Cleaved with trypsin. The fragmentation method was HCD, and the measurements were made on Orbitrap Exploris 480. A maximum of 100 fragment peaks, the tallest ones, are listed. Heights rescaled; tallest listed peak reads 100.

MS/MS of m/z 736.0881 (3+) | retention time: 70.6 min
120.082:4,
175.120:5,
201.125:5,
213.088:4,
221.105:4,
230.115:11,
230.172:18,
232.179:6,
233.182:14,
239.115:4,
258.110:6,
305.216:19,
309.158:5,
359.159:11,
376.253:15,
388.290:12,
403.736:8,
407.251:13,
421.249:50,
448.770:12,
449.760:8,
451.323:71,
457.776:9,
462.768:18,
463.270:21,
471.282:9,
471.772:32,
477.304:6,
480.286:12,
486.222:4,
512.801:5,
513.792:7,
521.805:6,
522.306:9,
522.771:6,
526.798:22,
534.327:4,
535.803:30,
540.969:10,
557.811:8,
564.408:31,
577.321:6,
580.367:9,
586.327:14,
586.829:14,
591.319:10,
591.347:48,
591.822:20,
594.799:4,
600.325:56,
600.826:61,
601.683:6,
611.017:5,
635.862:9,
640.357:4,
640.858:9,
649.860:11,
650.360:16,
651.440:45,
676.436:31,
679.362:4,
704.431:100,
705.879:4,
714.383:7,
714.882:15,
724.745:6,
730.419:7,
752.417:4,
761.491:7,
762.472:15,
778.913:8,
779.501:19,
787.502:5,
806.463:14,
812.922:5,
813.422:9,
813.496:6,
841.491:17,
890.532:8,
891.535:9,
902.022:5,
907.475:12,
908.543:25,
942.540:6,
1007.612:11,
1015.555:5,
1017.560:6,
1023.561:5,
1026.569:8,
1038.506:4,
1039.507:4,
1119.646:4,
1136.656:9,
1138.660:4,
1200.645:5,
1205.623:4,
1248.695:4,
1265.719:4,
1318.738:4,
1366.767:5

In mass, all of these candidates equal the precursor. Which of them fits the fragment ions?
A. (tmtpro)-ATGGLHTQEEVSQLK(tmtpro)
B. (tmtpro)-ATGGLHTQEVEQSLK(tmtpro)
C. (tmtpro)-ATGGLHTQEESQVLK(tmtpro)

Option B. Ion matches (b and y): 17 for A, 20 for B and 15 for C.

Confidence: very strong, 99%
Annotation: {"704.43": "b5", "451.32": "y1", "600.83": "b9++ iso1", "600.33": "b9++", "421.25": "b6++", "591.35": "b4", "651.44": "y3", "471.77": "b7++", "564.41": "y2", "676.44": "a5", "535.80": "b8++", "908.54": "y5", "526.80": "b8-H2O++", "463.27": "b7-H2O++ iso1", "305.22": "cleaved tag", "779.50": "y4", "462.77": "b7-H2O++", "841.49": "b6", "650.36": "b10++ iso1", "762.47": "y4-NH3", "376.25": "b1", "230.12": "int(TQ)", "1007.61": "y6", "649.86": "b10++", "359.16": "int(TQE)", "591.32": "b9-H2O++", "813.42": "b13-NH3++", "1136.66": "y7", "640.86": "b10-H2O++", "890.53": "y5-H2O", "730.42": "precursor-NH3+++", "761.49": "y4-H2O", "714.38": "b11++", "577.32": "y13+++", "813.50": "a6", "477.30": "b2", "942.54": "b7", "258.11": "int(QE)", "812.92": "b13-H2O++", "201.13": "int(SL)", "534.33": "b3", "239.12": "int(HT)", "221.11": "int(HT-H2O)", "486.22": "int(QEVE)"}